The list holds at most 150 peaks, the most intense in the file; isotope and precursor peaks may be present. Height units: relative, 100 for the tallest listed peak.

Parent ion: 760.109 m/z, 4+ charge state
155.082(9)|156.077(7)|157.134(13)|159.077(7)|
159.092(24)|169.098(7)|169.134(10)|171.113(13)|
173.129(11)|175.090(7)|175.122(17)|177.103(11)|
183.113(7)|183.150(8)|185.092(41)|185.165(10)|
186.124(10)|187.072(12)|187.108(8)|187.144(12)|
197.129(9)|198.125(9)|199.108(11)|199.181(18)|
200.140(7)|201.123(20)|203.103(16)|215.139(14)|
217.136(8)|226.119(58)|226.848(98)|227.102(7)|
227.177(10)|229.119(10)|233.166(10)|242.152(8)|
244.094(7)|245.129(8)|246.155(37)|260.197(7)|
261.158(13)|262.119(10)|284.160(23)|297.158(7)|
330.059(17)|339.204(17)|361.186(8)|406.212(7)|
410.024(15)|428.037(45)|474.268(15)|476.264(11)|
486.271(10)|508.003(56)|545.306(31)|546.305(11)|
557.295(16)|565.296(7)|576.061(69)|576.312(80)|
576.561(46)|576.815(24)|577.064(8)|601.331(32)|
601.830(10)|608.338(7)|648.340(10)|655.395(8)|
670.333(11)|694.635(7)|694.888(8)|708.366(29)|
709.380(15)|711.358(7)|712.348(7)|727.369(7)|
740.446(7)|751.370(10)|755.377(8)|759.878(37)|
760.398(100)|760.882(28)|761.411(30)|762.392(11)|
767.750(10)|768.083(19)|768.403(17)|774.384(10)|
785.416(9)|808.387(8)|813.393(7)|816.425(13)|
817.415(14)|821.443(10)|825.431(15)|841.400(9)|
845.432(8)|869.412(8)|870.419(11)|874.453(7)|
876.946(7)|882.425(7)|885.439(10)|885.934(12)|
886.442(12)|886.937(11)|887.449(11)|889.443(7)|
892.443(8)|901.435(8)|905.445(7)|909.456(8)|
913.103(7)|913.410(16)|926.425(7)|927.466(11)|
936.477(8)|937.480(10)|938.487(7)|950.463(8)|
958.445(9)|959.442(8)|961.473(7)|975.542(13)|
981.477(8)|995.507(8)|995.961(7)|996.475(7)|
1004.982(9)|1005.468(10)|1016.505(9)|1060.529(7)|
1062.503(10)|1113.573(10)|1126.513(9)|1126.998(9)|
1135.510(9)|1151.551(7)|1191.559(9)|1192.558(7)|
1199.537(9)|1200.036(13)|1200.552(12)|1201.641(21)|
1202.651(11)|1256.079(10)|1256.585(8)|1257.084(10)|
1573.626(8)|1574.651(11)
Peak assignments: 175.12 y1 +R, 246.16 y2 +A, 361.19 y3 +D, 474.27 y4 +L, 545.31 y5 +A, 708.37 y6 +Y, 821.44 y7 +L, 936.48 y8 +D, 1573.63 y12, 1199.54 y19²⁺, 1256.08 y20²⁺ +I, 203.10 b2 +TT, 229.12 y4-NH3²⁺, 185.09 b2-H2O, 284.16 b3-H2O, 546.31 y5 iso1, 1200.04 y19²⁺ iso1, 1256.59 y20²⁺ iso1, 1257.08 y20²⁺ iso2
Candidate peptides: {"TTVPQIFIDAQHIGGC[Glutathione]DDLYALDAR": "80%"}
Observed mass: 3036.407 Da

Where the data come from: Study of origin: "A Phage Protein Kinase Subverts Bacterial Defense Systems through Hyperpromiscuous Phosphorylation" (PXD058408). Species sampled: Escherichia coli. Sample details: material: cells. Digestion was done with trypsin. Peptide fragmentation: HCD.